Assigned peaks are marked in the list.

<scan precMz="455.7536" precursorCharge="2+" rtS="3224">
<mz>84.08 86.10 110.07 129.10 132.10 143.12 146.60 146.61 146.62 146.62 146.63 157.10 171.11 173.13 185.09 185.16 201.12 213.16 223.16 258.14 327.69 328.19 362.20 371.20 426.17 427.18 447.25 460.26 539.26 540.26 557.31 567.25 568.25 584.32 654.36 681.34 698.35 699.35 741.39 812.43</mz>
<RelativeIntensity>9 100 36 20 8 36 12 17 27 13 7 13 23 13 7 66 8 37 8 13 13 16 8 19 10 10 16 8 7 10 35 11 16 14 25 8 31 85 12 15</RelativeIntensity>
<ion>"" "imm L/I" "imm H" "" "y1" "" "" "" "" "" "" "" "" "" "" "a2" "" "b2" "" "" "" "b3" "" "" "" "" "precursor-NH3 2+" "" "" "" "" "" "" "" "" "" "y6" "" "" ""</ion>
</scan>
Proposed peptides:
  VLDLSHNL (45%)
  VLDGSGHIL (10%)
  none of these (45%)

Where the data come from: This sample is of Homo sapiens origin. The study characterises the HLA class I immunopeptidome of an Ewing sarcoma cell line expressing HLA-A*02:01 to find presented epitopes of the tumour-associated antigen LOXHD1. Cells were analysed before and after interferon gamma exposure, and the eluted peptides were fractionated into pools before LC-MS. Conditions of this sample: run type: fraction series; strain: SK-N-MC expressing HLA-A*02:01; material: cells; health: Ewing sarcoma; treatment: interferon gamma; dose: 100 IU/mL; time: 24 h; extract: HLA class I peptides (bb7.2 immunoprecipitation); fraction: 8. Data were acquired on peptides that had not been treated with a protease. Mass spectrometer Orbitrap Fusion, fragmentation HCD.